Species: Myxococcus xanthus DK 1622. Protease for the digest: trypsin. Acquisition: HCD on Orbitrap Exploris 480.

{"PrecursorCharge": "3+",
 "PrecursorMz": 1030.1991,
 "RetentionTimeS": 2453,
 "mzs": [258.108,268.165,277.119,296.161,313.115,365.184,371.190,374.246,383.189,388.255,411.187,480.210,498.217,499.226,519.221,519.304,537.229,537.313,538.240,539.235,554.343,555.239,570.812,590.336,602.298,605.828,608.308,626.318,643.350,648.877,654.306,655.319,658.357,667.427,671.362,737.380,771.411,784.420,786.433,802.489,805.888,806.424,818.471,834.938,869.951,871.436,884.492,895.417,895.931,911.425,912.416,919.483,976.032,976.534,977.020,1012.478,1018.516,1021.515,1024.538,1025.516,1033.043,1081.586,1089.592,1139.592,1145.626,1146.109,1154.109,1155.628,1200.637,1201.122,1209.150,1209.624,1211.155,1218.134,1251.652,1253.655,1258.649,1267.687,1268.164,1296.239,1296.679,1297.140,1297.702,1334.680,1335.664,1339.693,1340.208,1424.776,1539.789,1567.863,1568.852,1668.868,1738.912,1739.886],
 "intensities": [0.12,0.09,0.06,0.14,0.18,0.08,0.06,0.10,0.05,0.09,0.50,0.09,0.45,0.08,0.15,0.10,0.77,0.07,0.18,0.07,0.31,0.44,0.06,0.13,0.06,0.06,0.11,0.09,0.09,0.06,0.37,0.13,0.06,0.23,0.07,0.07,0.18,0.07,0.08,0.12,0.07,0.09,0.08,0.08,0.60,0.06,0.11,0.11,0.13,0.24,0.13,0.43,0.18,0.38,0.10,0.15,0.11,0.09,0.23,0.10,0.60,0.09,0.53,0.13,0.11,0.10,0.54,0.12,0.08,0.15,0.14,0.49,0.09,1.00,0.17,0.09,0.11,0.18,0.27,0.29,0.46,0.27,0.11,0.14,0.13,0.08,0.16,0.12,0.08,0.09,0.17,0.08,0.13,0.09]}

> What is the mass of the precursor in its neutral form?
The calculation (m/z − 1.00728) × 3 returns 3087.575 Da.

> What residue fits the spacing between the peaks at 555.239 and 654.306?
Taking the difference yields 99.067, in agreement with valine (V), residue mass 99.068.

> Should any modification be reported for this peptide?
Yes. Modification(s): cyclisation to pyroglutamate on the N-terminus.

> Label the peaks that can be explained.
y5+ 554.34, y6+ +L 667.43, y9+ +GHD 976.53, y10+ +Y 1139.59, y11++ +A 605.83, y13+ +LT 1424.78, y14+ +D 1539.79, y16+ +AQ 1738.91, y16++ 869.95, y17++ +V 919.48, y18++ +L 976.03, y19++ +N 1033.04, y20++ +L 1089.59, y21++ +E 1154.11, y22++ +Q 1218.13, y23++ +V 1267.69, y25++ +SG 1339.69, b3+ +[-17.0265]-QLA 296.16, b4+ +D 411.19, b5+ +S 498.22, b6+ +G 555.24, b7+ +V 654.31, b9+ +QE 911.43, y5-NH3+ 537.31, y22-H2O++ 1209.15, y22-NH3++ 1209.62, y23-H2O++ 1258.65, b5-H2O+ 480.21, b6-H2O+ 537.23, a3+ 268.17, a7+ 626.32, precursor-NH3+++ 1024.54, int. QE 258.11, int. QEL 371.19

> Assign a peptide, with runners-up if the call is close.
[-17.0265]-QLADSGVQELNLVAQDLTAYGHDLPGRPK
How sure: almost certain, 99%

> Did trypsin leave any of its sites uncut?
No missed cleavages.

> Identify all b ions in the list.
b3, b4, b5, b6, b7 and b9.

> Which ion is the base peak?
What appears at m/z 1218.134 is y22++, namely the last 22 residues (QELNLVAQDLTAYGHDLPGRPK), charge 2+.